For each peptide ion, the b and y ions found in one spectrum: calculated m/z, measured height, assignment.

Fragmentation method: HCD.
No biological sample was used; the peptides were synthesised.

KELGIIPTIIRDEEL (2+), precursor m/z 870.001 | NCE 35
	mass_to_charge = 258.1448 int = 110 ion = b2
	mass_to_charge = 371.2289 int = 150 ion = b3
	mass_to_charge = 428.2504 int = 70 ion = b4
	mass_to_charge = 541.3344 int = 230 ion = b5
	mass_to_charge = 543.2955 int = 20 ion = y9^2+
	mass_to_charge = 654.4185 int = 150 ion = b6
	mass_to_charge = 661.3151 int = 30 ion = y5
	mass_to_charge = 774.3992 int = 40 ion = y6
	mass_to_charge = 887.4833 int = 20 ion = y7
	mass_to_charge = 988.5309 int = 40 ion = y8
	mass_to_charge = 1085.5837 int = 999 ion = y9
	mass_to_charge = 1198.6677 int = 280 ion = y10
	mass_to_charge = 1311.7518 int = 40 ion = y11
	mass_to_charge = 1368.7733 int = 130 ion = y12
	mass_to_charge = 1481.8574 int = 70 ion = y13
	mass_to_charge = 1610.9000 int = 10 ion = y14

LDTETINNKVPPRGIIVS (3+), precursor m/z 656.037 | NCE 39
	mass_to_charge = 106.0499 int = 120 ion = y1
	mass_to_charge = 205.1183 int = 70 ion = y2
	mass_to_charge = 229.1183 int = 280 ion = b2
	mass_to_charge = 330.1660 int = 40 ion = b3
	mass_to_charge = 419.7609 int = 10 ion = y8^2+
	mass_to_charge = 459.2086 int = 20 ion = b4
	mass_to_charge = 488.3079 int = 10 ion = y5
	mass_to_charge = 560.2562 int = 30 ion = b5
	mass_to_charge = 644.4090 int = 50 ion = y6
	mass_to_charge = 673.3403 int = 20 ion = b6
	mass_to_charge = 741.4617 int = 90 ion = y7
	mass_to_charge = 768.4125 int = 20 ion = b14^2+
	mass_to_charge = 824.9545 int = 20 ion = b15^2+
	mass_to_charge = 838.5145 int = 999 ion = y8
	mass_to_charge = 937.5829 int = 200 ion = y9
	mass_to_charge = 1065.6779 int = 70 ion = y10
	mass_to_charge = 1128.5895 int = 20 ion = b10
	mass_to_charge = 1179.7208 int = 60 ion = y11
	mass_to_charge = 1293.7638 int = 90 ion = y12
	mass_to_charge = 1507.8955 int = 10 ion = y14

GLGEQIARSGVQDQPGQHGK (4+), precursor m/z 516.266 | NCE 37
	mass_to_charge = 147.1128 int = 20 ion = y1
	mass_to_charge = 171.1128 int = 300 ion = b2
	mass_to_charge = 204.1343 int = 120 ion = y2
	mass_to_charge = 228.1343 int = 60 ion = b3
	mass_to_charge = 312.1666 int = 220 ion = y6^2+
	mass_to_charge = 341.1932 int = 340 ion = y3
	mass_to_charge = 357.1768 int = 20 ion = b4
	mass_to_charge = 469.2518 int = 100 ion = y4
	mass_to_charge = 526.2732 int = 210 ion = y5
	mass_to_charge = 623.3260 int = 999 ion = y6
	mass_to_charge = 697.3502 int = 50 ion = y13^2+
	mass_to_charge = 732.8688 int = 180 ion = y14^2+
	mass_to_charge = 751.3846 int = 40 ion = y7
	mass_to_charge = 789.4108 int = 200 ion = y15^2+
	mass_to_charge = 853.4401 int = 110 ion = y16^2+
	mass_to_charge = 866.4115 int = 110 ion = y8
	mass_to_charge = 969.5112 int = 20 ion = b10
	mass_to_charge = 994.4701 int = 20 ion = y9

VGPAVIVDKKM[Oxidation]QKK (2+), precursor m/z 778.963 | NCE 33
	mass_to_charge = 147.1128 int = 60 ion = y1
	mass_to_charge = 157.0972 int = 30 ion = b2
	mass_to_charge = 254.1499 int = 250 ion = b3
	mass_to_charge = 275.2078 int = 120 ion = y2
	mass_to_charge = 325.1870 int = 999 ion = b4
	mass_to_charge = 403.2664 int = 60 ion = y3
	mass_to_charge = 424.2554 int = 619 ion = b5
	mass_to_charge = 537.3395 int = 370 ion = b6
	mass_to_charge = 550.3018 int = 180 ion = y4
	mass_to_charge = 567.3392 int = 110 ion = y9^2+
	mass_to_charge = 616.8734 int = 180 ion = y10^2+
	mass_to_charge = 636.4079 int = 60 ion = b7
	mass_to_charge = 652.3920 int = 80 ion = y11^2+
	mass_to_charge = 678.3967 int = 170 ion = y5
	mass_to_charge = 700.9183 int = 619 ion = y12^2+
	mass_to_charge = 705.9105 int = 270 ion = b13^2+
	mass_to_charge = 729.4291 int = 559 ion = y13^2+
	mass_to_charge = 751.4349 int = 110 ion = b8
	mass_to_charge = 806.4917 int = 330 ion = y6
	mass_to_charge = 879.5298 int = 30 ion = b9
	mass_to_charge = 921.5186 int = 390 ion = y7
	mass_to_charge = 1007.6248 int = 60 ion = b10
	mass_to_charge = 1020.5870 int = 599 ion = y8
	mass_to_charge = 1133.6711 int = 849 ion = y9
	mass_to_charge = 1154.6602 int = 40 ion = b11
	mass_to_charge = 1232.7395 int = 230 ion = y10
	mass_to_charge = 1282.7188 int = 50 ion = b12
	mass_to_charge = 1303.7766 int = 80 ion = y11

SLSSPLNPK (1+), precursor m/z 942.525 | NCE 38
	mass_to_charge = 147.1128 int = 210 ion = y1
	mass_to_charge = 201.1234 int = 420 ion = b2
	mass_to_charge = 244.1656 int = 999 ion = y2
	mass_to_charge = 288.1554 int = 120 ion = b3
	mass_to_charge = 358.2085 int = 410 ion = y3
	mass_to_charge = 375.1874 int = 60 ion = b4
	mass_to_charge = 471.2926 int = 60 ion = y4
	mass_to_charge = 472.2402 int = 120 ion = b5
	mass_to_charge = 568.3453 int = 310 ion = y5
	mass_to_charge = 585.3243 int = 50 ion = b6
	mass_to_charge = 655.3774 int = 70 ion = y6

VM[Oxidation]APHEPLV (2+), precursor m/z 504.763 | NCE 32
	mass_to_charge = 118.0863 int = 480 ion = y1
	mass_to_charge = 231.1703 int = 310 ion = y2
	mass_to_charge = 247.1111 int = 999 ion = b2
	mass_to_charge = 276.6336 int = 150 ion = b5^2+
	mass_to_charge = 318.1482 int = 260 ion = b3
	mass_to_charge = 328.2231 int = 699 ion = y3
	mass_to_charge = 341.1549 int = 470 ion = b6^2+
	mass_to_charge = 389.6812 int = 749 ion = b7^2+
	mass_to_charge = 415.2010 int = 20 ion = b4
	mass_to_charge = 446.2233 int = 110 ion = b8^2+
	mass_to_charge = 455.2286 int = 60 ion = y8^2+
	mass_to_charge = 457.2657 int = 100 ion = y4
	mass_to_charge = 552.2599 int = 300 ion = b5
	mass_to_charge = 594.3246 int = 350 ion = y5
	mass_to_charge = 681.3025 int = 819 ion = b6
	mass_to_charge = 691.3774 int = 400 ion = y6
	mass_to_charge = 762.4145 int = 599 ion = y7
	mass_to_charge = 778.3552 int = 150 ion = b7
	mass_to_charge = 891.4393 int = 400 ion = b8
	mass_to_charge = 909.4499 int = 340 ion = y8

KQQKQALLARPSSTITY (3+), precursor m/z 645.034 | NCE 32
	mass_to_charge = 182.0812 int = 949 ion = y1
	mass_to_charge = 257.1608 int = 80 ion = b2
	mass_to_charge = 283.1288 int = 999 ion = y2
	mass_to_charge = 356.7086 int = 20 ion = b6^2+
	mass_to_charge = 385.2194 int = 100 ion = b3
	mass_to_charge = 413.2507 int = 40 ion = b7^2+
	mass_to_charge = 469.7927 int = 10 ion = b8^2+
	mass_to_charge = 513.3143 int = 140 ion = b4
	mass_to_charge = 583.3618 int = 80 ion = b10^2+
	mass_to_charge = 641.3729 int = 40 ion = b5
	mass_to_charge = 675.4042 int = 30 ion = b12^2+
	mass_to_charge = 712.4100 int = 40 ion = b6
	mass_to_charge = 718.9202 int = 110 ion = b13^2+
	mass_to_charge = 769.4441 int = 889 ion = b14^2+
	mass_to_charge = 825.9861 int = 859 ion = b15^2+
	mass_to_charge = 876.5099 int = 290 ion = b16^2+
	mass_to_charge = 938.5782 int = 30 ion = b8
	mass_to_charge = 995.5156 int = 30 ion = y9
	mass_to_charge = 1009.6153 int = 20 ion = b9
	mass_to_charge = 1108.5997 int = 30 ion = y10
	mass_to_charge = 1165.7164 int = 10 ion = b10
	mass_to_charge = 1221.6837 int = 20 ion = y11

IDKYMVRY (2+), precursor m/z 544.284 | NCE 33
	mass_to_charge = 182.0812 int = 30 ion = y1
	mass_to_charge = 229.1183 int = 60 ion = b2
	mass_to_charge = 338.1823 int = 60 ion = y2
	mass_to_charge = 357.2133 int = 30 ion = b3
	mass_to_charge = 430.2284 int = 310 ion = y6^2+
	mass_to_charge = 437.2507 int = 120 ion = y3
	mass_to_charge = 453.7469 int = 40 ion = b7^2+
	mass_to_charge = 487.7419 int = 250 ion = y7^2+
	mass_to_charge = 520.2766 int = 70 ion = b4
	mass_to_charge = 568.2912 int = 599 ion = y4
	mass_to_charge = 651.3171 int = 10 ion = b5
	mass_to_charge = 731.3545 int = 999 ion = y5
	mass_to_charge = 859.4495 int = 280 ion = y6
	mass_to_charge = 974.4764 int = 300 ion = y7

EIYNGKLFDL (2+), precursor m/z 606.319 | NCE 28
	mass_to_charge = 132.1019 int = 320 ion = y1
	mass_to_charge = 243.1339 int = 460 ion = b2
	mass_to_charge = 247.1288 int = 450 ion = y2
	mass_to_charge = 394.1973 int = 50 ion = y3
	mass_to_charge = 406.1973 int = 40 ion = b3
	mass_to_charge = 485.2556 int = 110 ion = y8^2+
	mass_to_charge = 507.2813 int = 40 ion = y4
	mass_to_charge = 520.2402 int = 20 ion = b4
	mass_to_charge = 541.7977 int = 20 ion = y9^2+
	mass_to_charge = 635.3763 int = 90 ion = y5
	mass_to_charge = 692.3978 int = 559 ion = y6
	mass_to_charge = 705.3566 int = 30 ion = b6
	mass_to_charge = 806.4407 int = 589 ion = y7
	mass_to_charge = 818.4407 int = 90 ion = b7
	mass_to_charge = 965.5091 int = 100 ion = b8
	mass_to_charge = 969.5040 int = 999 ion = y8
	mass_to_charge = 1080.5360 int = 100 ion = b9
	mass_to_charge = 1082.5880 int = 10 ion = y9

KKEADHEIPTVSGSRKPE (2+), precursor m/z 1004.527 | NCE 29
	mass_to_charge = 245.1132 int = 30 ion = y2
	mass_to_charge = 257.1972 int = 40 ion = b2
	mass_to_charge = 373.2082 int = 60 ion = y3
	mass_to_charge = 386.2398 int = 30 ion = b3
	mass_to_charge = 457.2769 int = 60 ion = b4
	mass_to_charge = 572.3038 int = 649 ion = b5
	mass_to_charge = 673.3628 int = 100 ion = y6
	mass_to_charge = 709.3628 int = 160 ion = b6
	mass_to_charge = 718.8782 int = 50 ion = y13^2+
	mass_to_charge = 760.3948 int = 170 ion = y7
	mass_to_charge = 811.9103 int = 50 ion = y15^2+
	mass_to_charge = 818.4261 int = 60 ion = b15^2+
	mass_to_charge = 838.4053 int = 290 ion = b7
	mass_to_charge = 876.4316 int = 210 ion = y16^2+
	mass_to_charge = 882.4736 int = 300 ion = b16^2+
	mass_to_charge = 940.4791 int = 210 ion = y17^2+
	mass_to_charge = 951.4894 int = 689 ion = b8
	mass_to_charge = 960.5109 int = 50 ion = y9
	mass_to_charge = 1057.5636 int = 999 ion = y10
	mass_to_charge = 1170.6477 int = 210 ion = y11
	mass_to_charge = 1248.6583 int = 50 ion = b11
	mass_to_charge = 1299.6903 int = 120 ion = y12
	mass_to_charge = 1436.7493 int = 190 ion = y13

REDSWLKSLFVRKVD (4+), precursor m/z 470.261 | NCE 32
	mass_to_charge = 134.0448 int = 395 ion = y1
	mass_to_charge = 233.1132 int = 83 ion = y2
	mass_to_charge = 286.1510 int = 62 ion = b2
	mass_to_charge = 337.6483 int = 62 ion = b5^2+
	mass_to_charge = 364.5573 int = 52 ion = y9^3+
	mass_to_charge = 382.2267 int = 146 ion = y6^2+
	mass_to_charge = 401.1779 int = 770 ion = b3
	mass_to_charge = 402.2519 int = 73 ion = y10^3+
	mass_to_charge = 438.7687 int = 83 ion = y7^2+
	mass_to_charge = 464.2784 int = 52 ion = y11^3+
	mass_to_charge = 482.2847 int = 583 ion = y8^2+
	mass_to_charge = 488.2100 int = 749 ion = b4
	mass_to_charge = 493.2890 int = 125 ion = y12^3+
	mass_to_charge = 501.7538 int = 156 ion = b8^2+
	mass_to_charge = 506.6123 int = 62 ion = b12^3+
	mass_to_charge = 517.3093 int = 187 ion = y4
	mass_to_charge = 546.3322 int = 999 ion = y9^2+
	mass_to_charge = 549.3106 int = 219 ion = b13^3+
	mass_to_charge = 558.2958 int = 73 ion = b9^2+
	mass_to_charge = 582.3334 int = 146 ion = b14^3+
	mass_to_charge = 602.8743 int = 375 ion = y10^2+
	mass_to_charge = 674.2892 int = 843 ion = b5
	mass_to_charge = 763.4461 int = 312 ion = y6
	mass_to_charge = 787.3734 int = 354 ion = b6
	mass_to_charge = 823.4623 int = 73 ion = b13^2+
	mass_to_charge = 876.5302 int = 166 ion = y7
	mass_to_charge = 963.5622 int = 479 ion = y8